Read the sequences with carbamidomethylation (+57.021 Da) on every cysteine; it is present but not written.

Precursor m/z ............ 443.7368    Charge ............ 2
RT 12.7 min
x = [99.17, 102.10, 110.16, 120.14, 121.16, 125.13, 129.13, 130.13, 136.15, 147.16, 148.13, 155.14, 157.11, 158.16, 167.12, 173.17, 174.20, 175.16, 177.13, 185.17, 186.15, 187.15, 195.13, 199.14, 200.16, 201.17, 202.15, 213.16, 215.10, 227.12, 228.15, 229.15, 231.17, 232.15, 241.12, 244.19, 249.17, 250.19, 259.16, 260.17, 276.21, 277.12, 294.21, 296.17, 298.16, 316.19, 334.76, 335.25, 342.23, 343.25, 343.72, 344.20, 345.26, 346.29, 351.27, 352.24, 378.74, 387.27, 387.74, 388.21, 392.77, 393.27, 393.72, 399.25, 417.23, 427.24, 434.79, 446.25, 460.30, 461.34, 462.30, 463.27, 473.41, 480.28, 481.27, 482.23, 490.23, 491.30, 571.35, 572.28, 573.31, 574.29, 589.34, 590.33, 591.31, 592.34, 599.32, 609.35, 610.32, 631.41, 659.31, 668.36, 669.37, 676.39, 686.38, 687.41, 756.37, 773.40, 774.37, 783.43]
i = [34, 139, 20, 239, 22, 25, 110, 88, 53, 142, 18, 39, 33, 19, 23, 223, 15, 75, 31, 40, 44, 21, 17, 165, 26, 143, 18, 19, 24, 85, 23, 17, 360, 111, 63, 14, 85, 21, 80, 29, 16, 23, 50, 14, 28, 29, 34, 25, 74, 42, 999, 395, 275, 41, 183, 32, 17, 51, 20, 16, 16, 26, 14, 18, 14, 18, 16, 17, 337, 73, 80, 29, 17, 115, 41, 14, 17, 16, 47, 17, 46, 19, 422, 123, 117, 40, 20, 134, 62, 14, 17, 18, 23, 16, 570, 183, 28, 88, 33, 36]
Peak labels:
157.11 → y1-H2O
173.17 → a2
175.16 → y1
201.17 → b2
215.10 → y2-NH3
232.15 → y2
298.16 → b3
343.72 → y6²⁺
345.26 → y3
387.27 → y7²⁺
460.30 → y4
461.34 → y4 M+1
571.35 → y5-H2O
589.34 → y5
590.33 → y5 M+1
669.37 → y6-NH3
686.38 → y6
687.41 → y6 M+1
756.37 → y7-NH3
773.40 → y7
774.37 → y7 M+1
Call: LSPEDIGR
Assignment confidence: near certain, 99%
Modified residues: none | Chemical formula: C37H63N11O14 | Calculated monoisotopic mass: 885.4556 Da | Precursor mass error: +3.9 ppm | Matched intensity: 48% | Bond coverage: 7 of 7 | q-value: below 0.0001 | From protein: Hydroxymethylglutaryl-CoA synthase (Nmar_0828, A9A5L3) | Taxon: Nitrosopumilus maritimus | Observed mass: 885.459 Da | Stretches of unproven order: none

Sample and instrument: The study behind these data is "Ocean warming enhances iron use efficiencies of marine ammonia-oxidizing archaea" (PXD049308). Organism(s): Nitrosopumilus maritimus SCM1. Peptides were produced with trypsin as the protease. Spectra from Orbitrap Fusion. Low-resolution MS/MS; allow 0.5 m/z on fragment masses.